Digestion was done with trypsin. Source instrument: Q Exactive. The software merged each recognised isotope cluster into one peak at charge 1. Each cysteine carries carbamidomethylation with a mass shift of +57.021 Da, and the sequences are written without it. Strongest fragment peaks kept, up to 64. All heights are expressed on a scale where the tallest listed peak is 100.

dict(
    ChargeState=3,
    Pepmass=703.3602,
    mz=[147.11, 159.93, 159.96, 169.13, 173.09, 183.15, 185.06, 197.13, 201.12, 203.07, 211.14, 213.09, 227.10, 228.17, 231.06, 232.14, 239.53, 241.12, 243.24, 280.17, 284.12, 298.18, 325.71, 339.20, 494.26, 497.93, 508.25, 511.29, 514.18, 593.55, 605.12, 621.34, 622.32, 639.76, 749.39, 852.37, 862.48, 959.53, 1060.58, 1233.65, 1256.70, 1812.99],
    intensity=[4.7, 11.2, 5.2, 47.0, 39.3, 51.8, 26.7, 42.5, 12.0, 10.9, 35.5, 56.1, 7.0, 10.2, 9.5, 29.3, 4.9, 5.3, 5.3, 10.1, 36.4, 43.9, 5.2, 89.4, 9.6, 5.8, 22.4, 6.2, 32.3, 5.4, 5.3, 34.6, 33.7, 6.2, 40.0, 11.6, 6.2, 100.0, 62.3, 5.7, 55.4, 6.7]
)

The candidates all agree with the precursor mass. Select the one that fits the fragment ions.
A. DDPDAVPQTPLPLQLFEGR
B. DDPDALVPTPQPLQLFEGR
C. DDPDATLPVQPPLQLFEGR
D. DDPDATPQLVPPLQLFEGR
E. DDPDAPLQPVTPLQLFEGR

E; DDPDAPLQPVTPLQLFEGR. For the b and y ions, the match counts are 8 for A, 8 for B, 8 for C, 8 for D and 11 for E.

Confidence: 0.99
Fragment matches: 203.07 a2, 231.06 b2, 232.14 y2, 280.17 int. PVT-H2O, 284.12 int. PDA, 298.18 int. PVT, 339.20 int. PLQ, 494.26 int. PDAPL, 508.25 y4, 514.18 b5, 621.34 y5, 622.32 int. PDAPLQ, 749.39 y6, 852.37 b8, 862.48 y7, 959.53 y8, 1060.58 y9, 1256.70 y11